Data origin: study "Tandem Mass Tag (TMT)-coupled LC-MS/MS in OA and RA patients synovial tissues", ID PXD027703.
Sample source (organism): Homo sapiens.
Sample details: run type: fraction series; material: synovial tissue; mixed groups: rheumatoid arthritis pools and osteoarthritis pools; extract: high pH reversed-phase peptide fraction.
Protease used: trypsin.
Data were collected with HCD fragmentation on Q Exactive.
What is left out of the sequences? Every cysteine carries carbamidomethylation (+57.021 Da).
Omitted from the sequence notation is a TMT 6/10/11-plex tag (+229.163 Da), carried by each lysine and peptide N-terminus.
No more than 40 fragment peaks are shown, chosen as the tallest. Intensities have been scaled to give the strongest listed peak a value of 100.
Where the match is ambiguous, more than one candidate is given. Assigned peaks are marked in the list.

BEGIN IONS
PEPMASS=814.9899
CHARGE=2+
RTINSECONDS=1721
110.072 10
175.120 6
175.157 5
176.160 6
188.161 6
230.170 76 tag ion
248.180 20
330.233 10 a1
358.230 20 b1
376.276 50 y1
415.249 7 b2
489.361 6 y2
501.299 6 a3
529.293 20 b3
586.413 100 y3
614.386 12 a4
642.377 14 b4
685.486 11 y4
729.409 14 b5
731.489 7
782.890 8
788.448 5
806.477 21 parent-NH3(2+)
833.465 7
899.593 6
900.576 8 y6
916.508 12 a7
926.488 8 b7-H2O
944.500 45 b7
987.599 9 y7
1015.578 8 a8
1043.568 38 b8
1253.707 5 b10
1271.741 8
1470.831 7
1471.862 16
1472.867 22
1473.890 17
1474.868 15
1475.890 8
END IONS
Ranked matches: {"QGNLSSQVPLK": "99%"}
Modifications: only the fixed ones | Elemental formula: C66[13C]8H127N17[15N]2O21 | Monoisotopic mass: 1627.9663 Da | Share of listed intensity explained: 74% | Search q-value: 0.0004